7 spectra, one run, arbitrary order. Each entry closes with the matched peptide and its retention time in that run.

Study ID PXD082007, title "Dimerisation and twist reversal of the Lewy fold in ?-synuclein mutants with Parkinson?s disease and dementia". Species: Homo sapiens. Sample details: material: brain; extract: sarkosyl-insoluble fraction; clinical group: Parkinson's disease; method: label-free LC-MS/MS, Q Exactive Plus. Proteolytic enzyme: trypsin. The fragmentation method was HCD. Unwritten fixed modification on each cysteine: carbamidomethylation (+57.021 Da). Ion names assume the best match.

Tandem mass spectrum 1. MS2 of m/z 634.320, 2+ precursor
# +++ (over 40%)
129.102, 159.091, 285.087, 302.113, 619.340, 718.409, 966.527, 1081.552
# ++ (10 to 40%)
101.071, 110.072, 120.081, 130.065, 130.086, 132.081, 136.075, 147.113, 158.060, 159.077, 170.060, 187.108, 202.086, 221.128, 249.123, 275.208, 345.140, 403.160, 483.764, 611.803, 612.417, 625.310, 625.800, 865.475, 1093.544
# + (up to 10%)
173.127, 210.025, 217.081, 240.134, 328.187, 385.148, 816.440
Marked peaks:
147.113,y1 +K
275.208,y2 +K
619.340,y5 +SQE
718.409,y6 +V
865.475,y7 +F
966.527,y8 +T
483.764,y8^2
1081.552,y9 +D
302.113,b2 +WD
403.160,b3 +T
129.102,y1-H2O
130.086,y1-NH3
385.148,b3-H2O
625.310,parent-H2O^2
625.800,parent-NH3^2
187.108,int VS
217.081,int DT
221.128,int TF-CO
249.123,int TF
345.140,int SQE
101.071,immonium Q
120.081,immonium F
159.091,immonium W
Candidates, best first:
#1 WDTFVSQEKK (0.99)
RT: 57.7 min

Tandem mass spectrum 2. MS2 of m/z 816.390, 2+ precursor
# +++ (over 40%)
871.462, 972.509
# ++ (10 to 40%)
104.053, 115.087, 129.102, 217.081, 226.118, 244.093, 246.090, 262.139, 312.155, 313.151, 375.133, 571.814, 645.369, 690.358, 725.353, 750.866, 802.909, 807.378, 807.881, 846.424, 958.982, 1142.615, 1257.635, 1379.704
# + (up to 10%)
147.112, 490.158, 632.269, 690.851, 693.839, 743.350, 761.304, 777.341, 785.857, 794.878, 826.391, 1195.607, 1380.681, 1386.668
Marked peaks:
147.112,y1 +K
262.139,y2 +D
645.369,y5 +QRV
871.462,y7 +PE
972.509,y8 +T
1142.615,y10 +GL
571.814,y10^2
1257.635,y11 +D
1386.668,y12 +E
693.839,y12^2
750.866,y13^2 +N
246.090,b2 +MN
375.133,b3 +E
490.158,b4 +D
761.304,b7 +GLT
129.102,y1-H2O
807.378,parent-H2O^2
807.881,parent-NH3^2
244.093,int NE
725.353,int PEQRVD
104.053,immonium M
Candidates, best first:
#1 MNEDGLTPEQRVDK (0.99)
RT: 41.8 min

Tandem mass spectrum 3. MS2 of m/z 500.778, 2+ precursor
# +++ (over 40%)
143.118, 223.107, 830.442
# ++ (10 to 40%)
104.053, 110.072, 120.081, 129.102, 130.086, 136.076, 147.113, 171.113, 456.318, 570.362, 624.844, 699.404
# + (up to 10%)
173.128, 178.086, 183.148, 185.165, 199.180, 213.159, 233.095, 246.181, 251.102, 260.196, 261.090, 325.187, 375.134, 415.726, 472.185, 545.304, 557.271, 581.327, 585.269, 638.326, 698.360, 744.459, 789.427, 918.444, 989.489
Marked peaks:
147.113,y1 +K
246.181,y2 +V
456.318,y4 +PI
570.362,y5 +N
699.404,y6 +E
830.442,y7 +M
415.726,y7^2
171.113,b2 +GI
129.102,y1-H2O
130.086,y1-NH3
143.118,a2
185.165,int IV-CO
213.159,int IV
233.095,int ME-CO
261.090,int ME
325.187,int NPI
375.134,int MEN
472.185,int MENP
104.053,immonium M
Candidates, best first:
#1 GIMENPIVK (0.99)
RT: 89.8 min

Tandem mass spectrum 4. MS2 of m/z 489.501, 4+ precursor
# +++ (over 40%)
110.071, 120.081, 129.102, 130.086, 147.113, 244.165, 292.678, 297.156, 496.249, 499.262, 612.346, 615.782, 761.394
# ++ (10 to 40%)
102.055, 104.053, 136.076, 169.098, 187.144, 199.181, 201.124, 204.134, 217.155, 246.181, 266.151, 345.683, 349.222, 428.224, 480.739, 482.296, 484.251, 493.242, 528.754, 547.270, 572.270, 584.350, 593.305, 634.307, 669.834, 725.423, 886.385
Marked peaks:
147.113,y1 +K
246.181,y2 +V
634.307,y6
886.385,y8 +DH
493.242,y9^2 +V
528.754,y10^2 +A
572.270,y11^2 +S
615.782,y12^2 +S
428.224,b4
499.262,b5 +A
612.346,b6 +L
725.423,b7 +L
129.102,y1-H2O
130.086,y1-NH3
584.350,a6
102.055,immonium E
110.071,immonium H
Candidates, best first:
#1 AAREALLSSAVDHGSDEVK (0.99)
RT: 72.3 min

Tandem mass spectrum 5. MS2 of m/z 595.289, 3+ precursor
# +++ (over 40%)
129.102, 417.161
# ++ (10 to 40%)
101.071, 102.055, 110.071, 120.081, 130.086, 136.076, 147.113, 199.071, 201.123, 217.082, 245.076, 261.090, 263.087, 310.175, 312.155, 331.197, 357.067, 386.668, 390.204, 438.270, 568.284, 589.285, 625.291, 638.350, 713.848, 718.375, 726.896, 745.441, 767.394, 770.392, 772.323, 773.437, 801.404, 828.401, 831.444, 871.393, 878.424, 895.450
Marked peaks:
147.113,y1 +K
310.175,y2 +Y
438.270,y3 +K
638.350,y5 +AE
767.394,y6 +E
895.450,y7 +Q
713.848,y11^2
770.392,y12^2 +I
245.076,b2 +ED
129.102,y1-H2O
130.086,y1-NH3
878.424,y7-NH3
625.291,b5-H2O
772.323,b6-H2O
386.668,b6-H2O^2
871.393,b7-H2O
102.055,a1
217.082,a2
589.285,parent-H2O^3
101.071,immonium Q
136.076,immonium Y
Candidates, best first:
#1 EDIERM[Oxidation]VQEAEKYK (0.99)
RT: 84.2 min

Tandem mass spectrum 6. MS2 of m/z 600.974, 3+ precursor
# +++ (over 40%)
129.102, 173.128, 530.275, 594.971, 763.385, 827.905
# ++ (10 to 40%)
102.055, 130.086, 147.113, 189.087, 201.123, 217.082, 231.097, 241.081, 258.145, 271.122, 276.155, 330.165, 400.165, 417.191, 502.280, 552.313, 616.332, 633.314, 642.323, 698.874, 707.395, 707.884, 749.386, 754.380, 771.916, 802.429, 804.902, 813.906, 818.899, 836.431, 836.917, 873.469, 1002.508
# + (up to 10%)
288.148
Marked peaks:
147.113,y1 +K
276.155,y2 +E
633.314,y5 +DLE
707.395,y12^2
771.916,y13^2 +E
836.431,y14^2 +E
642.323,b11^2
763.385,b13^2 +LE
827.905,b14^2 +E
129.102,y1-H2O
130.086,y1-NH3
258.145,y2-H2O
241.081,b2-H2O
754.380,b13-H2O^2
818.899,b14-H2O^2
102.055,a1
231.097,a2
594.971,parent-H2O^3
Candidates, best first:
#1 EEEGLRAQVRDLEEK (0.99)
Probably mixed in: SIEASVDVSAPK (2+), giving b2 201.123, b3 330.165, y6 616.332, y8 802.429, y9 873.469, y10 1002.508
RT: 70.3 min

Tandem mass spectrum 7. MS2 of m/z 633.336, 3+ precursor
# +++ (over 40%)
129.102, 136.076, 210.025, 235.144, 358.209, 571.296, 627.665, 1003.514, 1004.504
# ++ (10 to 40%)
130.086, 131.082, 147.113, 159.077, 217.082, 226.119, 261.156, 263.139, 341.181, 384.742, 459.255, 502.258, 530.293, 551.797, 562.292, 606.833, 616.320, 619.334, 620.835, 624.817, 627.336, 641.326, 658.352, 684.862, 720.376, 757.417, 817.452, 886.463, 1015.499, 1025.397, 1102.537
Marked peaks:
147.113,y1 +K
261.156,y2 +N
131.082,y2^2
358.209,y3 +P
459.255,y4 +T
530.293,y5 +A
658.352,y6 +Q
757.417,y7 +V
886.463,y8 +E
1015.499,y9 +E
1102.537,y10 +S
571.296,b10^2
620.835,b11^2 +V
684.862,b12^2 +Q
720.376,b13^2 +A
129.102,y1-H2O
130.086,y1-NH3
341.181,y3-NH3
641.326,y6-NH3
562.292,b10-H2O^2
627.336,parent-H2O^3
627.665,parent-NH3^3
217.082,int SE
Candidates, best first:
#1 VERKPSVSEEVQATPNK (0.99)
RT: 25.6 min